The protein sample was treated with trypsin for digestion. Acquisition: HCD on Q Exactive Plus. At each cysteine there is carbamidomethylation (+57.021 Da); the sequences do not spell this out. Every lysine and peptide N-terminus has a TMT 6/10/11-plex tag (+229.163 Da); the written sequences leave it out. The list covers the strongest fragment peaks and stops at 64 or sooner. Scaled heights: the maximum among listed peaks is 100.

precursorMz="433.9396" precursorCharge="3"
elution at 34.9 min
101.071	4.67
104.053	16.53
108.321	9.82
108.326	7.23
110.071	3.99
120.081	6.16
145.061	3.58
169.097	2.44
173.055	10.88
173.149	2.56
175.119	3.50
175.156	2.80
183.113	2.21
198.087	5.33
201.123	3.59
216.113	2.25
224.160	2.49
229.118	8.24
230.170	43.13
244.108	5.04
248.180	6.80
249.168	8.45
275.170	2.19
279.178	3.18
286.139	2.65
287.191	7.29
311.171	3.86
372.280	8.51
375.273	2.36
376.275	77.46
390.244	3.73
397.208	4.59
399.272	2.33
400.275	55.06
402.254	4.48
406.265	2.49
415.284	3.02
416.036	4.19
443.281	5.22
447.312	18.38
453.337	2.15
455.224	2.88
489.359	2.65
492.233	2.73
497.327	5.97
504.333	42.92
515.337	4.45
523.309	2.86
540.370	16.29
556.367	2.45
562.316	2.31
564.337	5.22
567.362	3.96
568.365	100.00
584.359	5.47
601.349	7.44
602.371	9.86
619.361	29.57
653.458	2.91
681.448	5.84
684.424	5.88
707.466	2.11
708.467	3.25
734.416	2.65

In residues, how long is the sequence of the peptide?
The peptide is 9 residues long.

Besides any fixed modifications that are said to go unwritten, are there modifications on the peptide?
Modifications to report: none.

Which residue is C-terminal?
K, that is, lysine.

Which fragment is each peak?
376.275 is y1; 447.312 is y2; 224.160 is y2^2+; 504.333 is y3; 619.361 is y4; 287.191 is b1; 400.275 is b2; 497.327 is b3; 568.365 is b4; 681.448 is b5; 601.349 is y4-H2O; 372.280 is a2; 540.370 is a4; 145.061 is internal-DG-CO; 169.097 is internal-PA; 173.055 is internal-DG; 201.123 is internal-LD-CO; 229.118 is internal-LD; 286.139 is internal-LDG; 397.208 is internal-PALD; 230.170 is intact tag

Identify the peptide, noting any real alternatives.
{"GLPALDGAK": "almost certain, 99%"}

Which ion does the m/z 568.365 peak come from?
Ion: b4. m/z: 568.365. Corresponds to the first 4 residues (GLPA), charge 1+.

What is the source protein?
Alpha-2-macroglobulin family protein (E8L03_03960, A0ABX6NE97), residues 354 to 362; it is shared, with other genes numbering 1.